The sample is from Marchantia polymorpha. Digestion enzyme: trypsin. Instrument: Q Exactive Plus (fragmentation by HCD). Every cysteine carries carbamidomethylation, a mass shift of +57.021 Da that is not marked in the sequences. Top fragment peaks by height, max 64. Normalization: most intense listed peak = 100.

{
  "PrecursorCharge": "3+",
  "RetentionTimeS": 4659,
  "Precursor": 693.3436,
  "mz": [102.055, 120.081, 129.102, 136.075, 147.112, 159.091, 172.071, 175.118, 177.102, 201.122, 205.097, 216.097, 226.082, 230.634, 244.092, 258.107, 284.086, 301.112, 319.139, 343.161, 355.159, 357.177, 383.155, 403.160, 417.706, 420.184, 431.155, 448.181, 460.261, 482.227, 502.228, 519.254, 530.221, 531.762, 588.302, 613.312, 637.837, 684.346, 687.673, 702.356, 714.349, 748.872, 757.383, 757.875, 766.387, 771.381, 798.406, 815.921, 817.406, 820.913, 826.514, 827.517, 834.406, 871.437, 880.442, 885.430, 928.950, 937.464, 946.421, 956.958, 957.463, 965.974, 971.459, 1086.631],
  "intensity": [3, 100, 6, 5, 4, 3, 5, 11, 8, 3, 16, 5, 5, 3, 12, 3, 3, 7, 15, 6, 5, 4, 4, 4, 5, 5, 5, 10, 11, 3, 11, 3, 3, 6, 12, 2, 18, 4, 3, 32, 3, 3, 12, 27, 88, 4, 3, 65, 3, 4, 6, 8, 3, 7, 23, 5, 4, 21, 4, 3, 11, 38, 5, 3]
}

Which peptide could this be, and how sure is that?
FGNEVQEVLVETSADRER (confidence 99%)

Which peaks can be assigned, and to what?
m/z 102.06: immonium E
m/z 120.08: immonium F
m/z 172.07: int. GN
m/z 175.12: y1
m/z 177.10: a2
m/z 205.10: b2
m/z 216.10: int. NE-CO
m/z 226.08: int. NE-H2O
m/z 230.63: y3^2+
m/z 244.09: int. NE
m/z 258.11: int. QE
m/z 301.11: int. GNE
m/z 319.14: b3
m/z 343.16: int. NEV
m/z 357.18: int. EVQ
m/z 417.71: y7^2+
m/z 420.18: a4
m/z 431.16: b4-NH3
m/z 448.18: b4
m/z 460.26: y3
m/z 482.23: y8^2+
m/z 530.22: b5-NH3
m/z 531.76: y9^2+
m/z 588.30: y10^2+
m/z 637.84: y11^2+
m/z 687.67: prec-NH3^3+
m/z 702.36: y12^2+
m/z 757.38: y13-H2O^2+
m/z 757.88: y13-NH3^2+
m/z 766.39: y13^2+
m/z 815.92: y14^2+
m/z 834.41: y7
m/z 871.44: y15-H2O^2+
m/z 880.44: y15^2+
m/z 928.95: y16-NH3^2+
m/z 937.46: y16^2+
m/z 946.42: y8-NH3
m/z 957.46: y17-NH3^2+
m/z 965.97: y17^2+

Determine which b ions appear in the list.
b2, b3 and b4.

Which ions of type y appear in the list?
y1, y3, y7, y8, y9, y10, y11, y12, y13, y14, y15, y16 and y17.